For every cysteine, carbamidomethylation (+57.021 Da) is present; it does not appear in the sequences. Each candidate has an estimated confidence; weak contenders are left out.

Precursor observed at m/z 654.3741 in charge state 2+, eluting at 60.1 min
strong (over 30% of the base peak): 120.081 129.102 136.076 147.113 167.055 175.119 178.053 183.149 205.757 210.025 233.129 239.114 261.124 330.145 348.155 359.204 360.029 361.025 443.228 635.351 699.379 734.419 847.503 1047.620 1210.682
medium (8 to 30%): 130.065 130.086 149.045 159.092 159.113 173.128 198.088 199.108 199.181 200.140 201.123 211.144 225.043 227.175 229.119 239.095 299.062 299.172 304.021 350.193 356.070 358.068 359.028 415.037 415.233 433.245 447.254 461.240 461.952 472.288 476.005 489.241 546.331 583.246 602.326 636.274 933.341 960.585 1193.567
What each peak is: Y immonium (136.076); SL-CO internal (173.128); y1 (175.119); IP-CO internal (183.149); LL-CO internal (199.181); SL internal (201.123); IP internal (211.144); LL internal (227.175); a2 (233.129); b2 (261.124); b3-H2O (330.145); b3 (348.155); y3 (359.204); a4 (433.245); b4-H2O (443.228); b4 (461.240); y4 (472.288); y5 (635.351); y6 (734.419); y7 (847.503); y8 (960.585); y9 (1047.620); y10 (1210.682)
Assignment: PYSLLVYIPSR
P(correct): 0.99
Chemical formula: C63H98N14O16
Monoisotopic mass: 1306.7285 Da
Matched intensity: 51%
Bonds covered: 9 of 10
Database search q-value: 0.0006
Protein: 1,4-alpha-glucan-branching enzyme (GBE1, Q04446)
Taxon: Homo sapiens
Neutral mass: 1306.734 Da
Order taken from the database: P9-S10

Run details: The sample is from Homo sapiens. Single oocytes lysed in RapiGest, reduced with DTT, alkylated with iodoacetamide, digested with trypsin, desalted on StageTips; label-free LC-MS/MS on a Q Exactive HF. Sample details: material: oocyte (single cell); time: metaphase II; treatment: in vitro maturation. The proteins were cleaved with trypsin. Instrument: Q Exactive HF; fragmentation: HCD.